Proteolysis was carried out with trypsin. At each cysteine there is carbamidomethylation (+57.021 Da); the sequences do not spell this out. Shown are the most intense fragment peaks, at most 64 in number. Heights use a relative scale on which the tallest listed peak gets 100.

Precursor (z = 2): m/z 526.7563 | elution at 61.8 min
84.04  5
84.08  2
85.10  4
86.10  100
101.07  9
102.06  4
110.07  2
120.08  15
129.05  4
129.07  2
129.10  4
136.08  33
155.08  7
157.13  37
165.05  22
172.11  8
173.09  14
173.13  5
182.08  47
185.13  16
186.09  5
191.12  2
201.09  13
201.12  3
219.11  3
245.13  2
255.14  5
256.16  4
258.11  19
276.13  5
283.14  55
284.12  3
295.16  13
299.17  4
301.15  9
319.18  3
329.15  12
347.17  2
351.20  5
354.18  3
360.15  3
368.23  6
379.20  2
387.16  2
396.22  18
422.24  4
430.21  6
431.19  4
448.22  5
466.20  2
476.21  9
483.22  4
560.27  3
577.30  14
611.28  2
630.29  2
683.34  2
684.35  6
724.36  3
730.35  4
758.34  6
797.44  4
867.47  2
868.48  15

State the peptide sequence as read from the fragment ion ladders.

Taking the precursor at m/z 526.7563 with its charge of 2+, we get a neutral mass of 1051.498 Da.

Stepping through the y ions from the C-terminus, beginning from water plus a proton (19.018):
y1 182.08: +163.06 = Y
y2 295.16: +113.08 = L/I
y ion 577.30: +282.14 = a stretch of undetermined residues
y ion 724.36: +147.06 = F
From the final y ion to the full peptide (MH+): 328.15 = a stretch of undetermined residues

b fragments, read from the N-terminus, starting with one proton (1.007):
b2 201.09: +200.08 = perhaps A + E (order unknown)
b3 258.11: +57.02 = G
b4 329.15: +71.04 = A
b5 476.21: +147.06 = F
b7 630.29: +154.08 = perhaps G + P (order unknown)
b8 758.34: +128.05 = Q
Whole peptide (MH+, less water) minus the last b ion: 276.15 = perhaps L/I + Y (order unknown)

Putting the steps together: (200.08 Da)GAF(154.08 Da)QLY. This is not a full sequence. Mass does not tell L from I, so L stands for either.

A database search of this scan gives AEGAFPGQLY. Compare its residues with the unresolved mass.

Gap 200.08 -> AE (200.080)
Gap 154.08 -> PG (154.074)
Total: 1051.497 Da calculated, 1051.498 Da from the precursor.

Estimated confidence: 0.99
Peaks accounted for: 84.04 imm(E-H2O) | 86.10 imm(L/I) | 101.07 imm(Q) | 102.06 imm(E) | 120.08 imm(F) | 129.07 int(GA) | 136.08 imm(Y) | 155.08 int(PG) | 173.09 a2+ | 182.08 y1+ | 186.09 int(GQ) | 191.12 int(AF-CO) | 201.09 b2+ | 219.11 int(AF) | 245.13 int(FP) | 258.11 b3+ | 276.13 int(GAF) | 283.14 int(PGQ) | 295.16 y2+ | 299.17 int(GQL) | 301.15 a4+ | 329.15 b4+ | 396.22 int(PGQL) | 430.21 int(FPGQ) | 448.22 a5+ | 476.21 b5+ | 560.27 y5-NH3+ | 577.30 y5+ | 630.29 b7+ | 724.36 y6+ | 730.35 a8+ | 758.34 b8+